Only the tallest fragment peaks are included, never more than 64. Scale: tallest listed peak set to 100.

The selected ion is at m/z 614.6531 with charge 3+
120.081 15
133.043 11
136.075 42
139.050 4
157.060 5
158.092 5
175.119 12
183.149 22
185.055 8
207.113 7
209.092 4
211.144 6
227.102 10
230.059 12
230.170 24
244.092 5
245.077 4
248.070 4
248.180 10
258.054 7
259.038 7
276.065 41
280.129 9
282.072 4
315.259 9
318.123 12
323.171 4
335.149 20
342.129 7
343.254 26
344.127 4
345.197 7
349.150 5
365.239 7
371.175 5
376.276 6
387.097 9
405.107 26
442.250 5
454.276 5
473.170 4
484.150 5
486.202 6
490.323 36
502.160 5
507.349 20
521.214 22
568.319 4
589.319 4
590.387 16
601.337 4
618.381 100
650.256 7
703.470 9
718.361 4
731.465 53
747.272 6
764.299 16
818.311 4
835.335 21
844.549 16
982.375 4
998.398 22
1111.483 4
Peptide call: [TMT6plex]-IFQILYANEGEC[Carbamidomethyl]R
Confidence: 99%
Could also be: none
PTMs: a TMT 6/10/11-plex tag on the N-terminus and carbamidomethylation on C12 | Chemical formula: C79[13C]4H129N20[15N]O24S | Error: +1.6 ppm | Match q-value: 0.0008 | Source protein: Rho-associated protein kinase 1 (Rock1, Q63644) | Organism: Rattus norvegicus | Neutral mass: 1840.937 Da | Order not fixed by the main ion series: G10-E11
Ion assignments:
mz,ion
618.381,b3
731.465,b4
136.075,immonium Y
490.323,b2
343.254,b1
230.170,cleaved tag
521.214,y4
998.398,y8
835.335,y7
335.149,y2
764.299,y6
590.387,a3
844.549,b5
120.081,immonium F
318.123,y2-17
175.119,y1
133.043,immonium C(cam)
703.470,a4
315.259,a1
650.256,y5
747.272,y6-17
158.092,y1-17
349.150,int. YAN
244.092,int. NE
818.311,y7-17
1111.483,y9

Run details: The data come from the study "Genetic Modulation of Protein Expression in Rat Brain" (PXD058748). Material from Rattus norvegicus was analysed. The sample: material: whole brain. Digest: trypsin. The spectra come from Orbitrap Fusion, and fragmentation was by HCD.